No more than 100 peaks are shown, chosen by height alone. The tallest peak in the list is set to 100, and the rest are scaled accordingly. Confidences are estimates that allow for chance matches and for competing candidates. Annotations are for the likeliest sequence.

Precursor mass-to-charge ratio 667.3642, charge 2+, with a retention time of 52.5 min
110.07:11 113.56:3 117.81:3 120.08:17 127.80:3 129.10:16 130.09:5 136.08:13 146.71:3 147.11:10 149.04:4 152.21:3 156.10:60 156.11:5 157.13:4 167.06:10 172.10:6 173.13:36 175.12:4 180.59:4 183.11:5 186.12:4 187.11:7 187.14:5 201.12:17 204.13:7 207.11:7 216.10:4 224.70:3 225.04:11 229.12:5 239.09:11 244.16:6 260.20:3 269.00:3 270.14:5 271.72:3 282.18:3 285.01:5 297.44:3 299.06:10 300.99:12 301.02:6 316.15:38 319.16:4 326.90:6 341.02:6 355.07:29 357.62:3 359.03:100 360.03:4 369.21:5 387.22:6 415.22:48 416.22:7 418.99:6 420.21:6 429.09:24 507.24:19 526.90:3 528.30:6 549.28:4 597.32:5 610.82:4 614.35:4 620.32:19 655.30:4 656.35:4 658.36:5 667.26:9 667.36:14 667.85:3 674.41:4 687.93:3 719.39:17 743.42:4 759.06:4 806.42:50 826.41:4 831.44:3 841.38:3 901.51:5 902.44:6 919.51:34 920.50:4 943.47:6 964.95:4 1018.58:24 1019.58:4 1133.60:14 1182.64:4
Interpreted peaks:
- y1 +K, 147.11
- y2 +G, 204.13
- y3 +D, 319.16
- y4 +T, 420.21
- y5 +S, 507.24
- y6 +I, 620.32
- y7 +V, 719.39
- y8 +S, 806.42
- y9 +L, 919.51
- y10 +V, 1018.58
- y11 +D, 1133.60
- b2 +K[+72.0211]D, 316.15
- b3 +V, 415.22
- b4 +L, 528.30
- y1-H2O, 129.10
- y1-NH3, 130.09
- y2-H2O, 186.12
- y2-NH3, 187.11
- y9-H2O, 901.51
- b5-H2O, 597.32
- a1, 173.13
- a3, 387.22
- precursor-H2O(2+), 658.36
- b3 13C, 416.22
- y10 13C, 1019.58
What it could be:
1. K[+72.0211]DVLSVISTDGK 90%
Mods: lactylation on K1 | Formula: C57H100N14O22 | Mass error: +0.1 ppm | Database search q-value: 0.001 | Source protein: ATP synthase subunit alpha (LOC113206634, A0A482JNV8)

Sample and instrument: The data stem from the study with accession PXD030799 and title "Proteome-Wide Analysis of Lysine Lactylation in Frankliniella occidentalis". The sample originates from Frankliniella sp. BIOUG14947-G11. The sample: material: whole insect; extract: anti-lactyllysine immunoaffinity enrichment. For digestion, trypsin was used. Spectra were recorded on Q Exactive HF using HCD fragmentation.